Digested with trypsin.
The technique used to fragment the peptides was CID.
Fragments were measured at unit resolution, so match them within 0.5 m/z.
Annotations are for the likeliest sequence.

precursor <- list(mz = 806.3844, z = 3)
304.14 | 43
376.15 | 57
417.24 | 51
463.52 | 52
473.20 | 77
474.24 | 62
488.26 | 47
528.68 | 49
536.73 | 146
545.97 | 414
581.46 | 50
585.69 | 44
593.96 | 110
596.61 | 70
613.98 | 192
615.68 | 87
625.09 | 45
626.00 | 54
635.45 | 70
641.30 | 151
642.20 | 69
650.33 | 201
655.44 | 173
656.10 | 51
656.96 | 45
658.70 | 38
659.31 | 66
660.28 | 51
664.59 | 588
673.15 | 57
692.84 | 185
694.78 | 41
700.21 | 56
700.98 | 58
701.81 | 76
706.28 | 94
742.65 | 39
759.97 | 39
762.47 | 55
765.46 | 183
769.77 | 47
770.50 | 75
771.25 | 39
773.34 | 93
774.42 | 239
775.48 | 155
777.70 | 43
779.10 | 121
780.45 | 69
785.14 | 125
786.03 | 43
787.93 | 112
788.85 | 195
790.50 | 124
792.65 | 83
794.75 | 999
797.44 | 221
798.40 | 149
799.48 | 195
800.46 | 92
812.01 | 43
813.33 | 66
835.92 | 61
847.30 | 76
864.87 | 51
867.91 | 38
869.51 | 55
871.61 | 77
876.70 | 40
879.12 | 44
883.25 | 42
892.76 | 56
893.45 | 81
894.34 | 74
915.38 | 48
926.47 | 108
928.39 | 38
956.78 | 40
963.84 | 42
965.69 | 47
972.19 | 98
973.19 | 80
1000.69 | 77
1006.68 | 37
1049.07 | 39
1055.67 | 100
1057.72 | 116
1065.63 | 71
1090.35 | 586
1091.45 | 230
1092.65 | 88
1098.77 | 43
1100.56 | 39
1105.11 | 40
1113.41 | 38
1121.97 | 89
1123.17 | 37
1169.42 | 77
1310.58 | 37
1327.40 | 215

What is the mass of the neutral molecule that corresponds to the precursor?
2416.131 Da, the result of (m/z minus 1.00728) times 3.

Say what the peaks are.
y2 304.14 | y3 417.24 | y4 488.26 | y10-H2O^2+ 536.73 | y10^2+ 545.97 | y12-H2O^2+ 615.68 | b4 650.33 | b10-H2O^2+ 655.44 | b10^2+ 664.59 | y6 706.28 | b5 813.33 | b6 926.47 | b18^2+ 1057.72 | y10 1090.35 | y10 M+1 1091.45 | b19^2+ 1121.97 | b8 1169.42 | b10 1327.40

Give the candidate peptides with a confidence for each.
(+229.16)-ASMMYLENGTPDTAAM(+15.99)ALER
ID confidence: 99%
Alternative assignments: none close